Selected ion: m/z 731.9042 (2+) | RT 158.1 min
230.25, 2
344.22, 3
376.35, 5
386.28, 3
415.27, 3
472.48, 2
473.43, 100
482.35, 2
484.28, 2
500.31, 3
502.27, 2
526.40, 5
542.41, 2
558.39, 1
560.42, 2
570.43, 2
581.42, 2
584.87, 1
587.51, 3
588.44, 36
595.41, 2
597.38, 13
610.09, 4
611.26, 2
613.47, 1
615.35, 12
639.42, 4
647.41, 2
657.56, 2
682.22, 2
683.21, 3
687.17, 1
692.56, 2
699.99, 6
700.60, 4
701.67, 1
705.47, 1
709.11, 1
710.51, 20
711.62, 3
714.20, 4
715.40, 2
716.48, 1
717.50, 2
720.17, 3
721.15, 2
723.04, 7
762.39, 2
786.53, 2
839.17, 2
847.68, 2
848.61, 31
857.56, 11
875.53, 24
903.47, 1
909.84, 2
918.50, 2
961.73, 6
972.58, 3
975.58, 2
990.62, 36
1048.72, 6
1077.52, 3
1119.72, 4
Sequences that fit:
1. DEVASLLFDPK[TMT6plex] [0.99]
Modifications: a TMT 6/10/11-plex tag on K11
Formula: C64[13C]4H108N13[15N]O21
Monoisotopic mass: 1461.7918 Da
Bonds covered: 8 of 10
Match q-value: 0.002
Source protein: HEAT repeat-containing protein 1 (HEATR1, Q9H583)
Location: 24-34
Protein's organism: Homo sapiens
Peaks accounted for:
| m/z | ion |
|---|---|
| 344.22 | b3+ |
| 376.35 | y1+ |
| 415.27 | b4+ |
| 473.43 | y2+ |
| 484.28 | b5-H2O+ |
| 502.27 | b5+ |
| 588.44 | y3+ |
| 597.38 | b6-H2O+ |
| 610.09 | y9++ |
| 615.35 | b6+ |
| 710.51 | b7-H2O+ |
| 711.62 | b7-H2O+ isotope |
| 717.50 | y4-H2O+ |
| 723.04 | parent-H2O++ |
| 848.61 | y5+ |
| 857.56 | b8-H2O+ |
| 875.53 | b8+ |
| 961.73 | y6+ |
| 972.58 | b9-H2O+ |
| 990.62 | b9+ |
| 1048.72 | y7+ |
| 1119.72 | y8+ |

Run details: Species of origin: Homo sapiens. Sample conditions: run type: fraction series; strain: Jurkat; material: cells; health: T-cell acute lymphoblastic leukemia cell line; time: 4 hours; tmt channels: vehicle (DMSO) x3, ALV1 1 µM, ALV2 1 µM; fraction: 19. Protein cleavage by trypsin. Data were collected with CID fragmentation on Orbitrap Fusion Lumos. Expect fragment mass errors of up to 0.5 m/z.